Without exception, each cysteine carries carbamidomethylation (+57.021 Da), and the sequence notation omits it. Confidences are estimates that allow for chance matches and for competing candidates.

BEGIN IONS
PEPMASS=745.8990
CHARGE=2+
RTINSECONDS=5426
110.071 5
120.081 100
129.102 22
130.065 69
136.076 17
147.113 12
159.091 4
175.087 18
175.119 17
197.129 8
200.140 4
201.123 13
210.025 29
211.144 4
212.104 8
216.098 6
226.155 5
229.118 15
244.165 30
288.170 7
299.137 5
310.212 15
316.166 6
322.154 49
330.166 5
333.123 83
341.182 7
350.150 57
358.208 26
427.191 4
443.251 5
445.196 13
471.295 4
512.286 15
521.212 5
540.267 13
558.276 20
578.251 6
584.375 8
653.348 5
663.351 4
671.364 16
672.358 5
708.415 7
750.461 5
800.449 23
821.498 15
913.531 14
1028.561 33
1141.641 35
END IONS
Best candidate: FW(+15.99)LDITDLLNPK (0.65); FW(+15.99)IDITDLLNPK (0.25)
Peak annotations, taking the likeliest candidate:
y1	147.113
y2	244.165
y3	358.208
y4	471.295
y5	584.375
y7	800.449
y8	913.531
y9	1028.561
y10	1141.641
y11++	672.358
b2	350.150
b4	578.251
y1-H2O	129.102
y2-H2O	226.155
y3-NH3	341.182
y11-H2O++	663.351
a2	322.154
LD-CO internal	201.123
NP internal	212.104
LD internal	229.118
W(+15.99)L-CO internal	288.170
W(+15.99)L internal	316.166
DIT internal	330.166
LDIT internal	443.251
imm F	120.081
imm W	159.091

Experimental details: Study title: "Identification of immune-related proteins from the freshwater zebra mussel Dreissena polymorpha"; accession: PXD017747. Sample species: Dreissena polymorpha. The digest was prepared with trypsin. The experiment used Q Exactive HF as its mass spectrometer.